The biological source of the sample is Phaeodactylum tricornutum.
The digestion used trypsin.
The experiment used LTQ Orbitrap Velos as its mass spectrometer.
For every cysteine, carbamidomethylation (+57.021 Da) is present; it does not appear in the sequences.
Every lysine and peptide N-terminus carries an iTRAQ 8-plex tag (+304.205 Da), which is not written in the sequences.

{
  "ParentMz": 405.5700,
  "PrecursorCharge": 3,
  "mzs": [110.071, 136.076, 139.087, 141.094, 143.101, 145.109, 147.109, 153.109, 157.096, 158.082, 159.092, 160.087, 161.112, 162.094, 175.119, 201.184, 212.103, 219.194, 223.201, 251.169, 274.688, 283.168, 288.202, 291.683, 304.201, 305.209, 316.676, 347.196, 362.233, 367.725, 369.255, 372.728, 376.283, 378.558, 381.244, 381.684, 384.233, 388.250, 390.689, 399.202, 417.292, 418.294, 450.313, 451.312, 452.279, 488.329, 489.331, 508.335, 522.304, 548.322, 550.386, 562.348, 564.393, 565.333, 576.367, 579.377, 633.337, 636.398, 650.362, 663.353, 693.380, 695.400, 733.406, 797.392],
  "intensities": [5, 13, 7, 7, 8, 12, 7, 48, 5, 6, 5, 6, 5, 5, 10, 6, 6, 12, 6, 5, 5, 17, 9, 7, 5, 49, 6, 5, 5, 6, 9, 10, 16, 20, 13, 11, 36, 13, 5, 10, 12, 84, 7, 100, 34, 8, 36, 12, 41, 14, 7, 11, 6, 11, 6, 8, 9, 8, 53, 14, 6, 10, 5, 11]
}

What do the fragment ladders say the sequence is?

For precursor m/z 405.5700 and charge 3+: neutral mass 1213.688 Da.

y series, C-terminal residue first, counted from water plus a proton (19.018):
y1 175.119: +156.101 = R
y2 288.202: +113.083 = L/I
y4 522.304: +234.102 = perhaps A + Y, or F + S, or H + P (order unknown)
y5 650.362: +128.058 = Q
y6 797.392: +147.030 = M(+15.99)
Intact peptide (MH+) less the final y ion: 417.30 = L/I with the terminal +304.21

Reading the b ions from the N-terminus, with a proton (1.007) as the start:
b1 418.294: +417.287 = L/I with the terminal +304.21
b2 565.333: +147.039 = M(+15.99)
b3 693.380: +128.047 = Q

These singly charged ions give only part of the sequence: LM[Oxidation]Q(234.102 Da)LR. Any L could be I.

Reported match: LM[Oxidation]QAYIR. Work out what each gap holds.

The gap of 234.102 is AY, calculated 234.100.
The peptide's calculated mass is 1213.680 Da.

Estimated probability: 95%
Fragment ions: b1 = 418.294, y5 = 650.362, y4 = 522.304, precursor-CH4SO³⁺ = 384.233, immonium Y = 136.076, b2 = 565.333, y6 = 797.392, y6²⁺ = 399.202, y1 = 175.119, y5-NH3 = 633.337, y2 = 288.202, b3 = 693.380, y6-NH3²⁺ = 390.689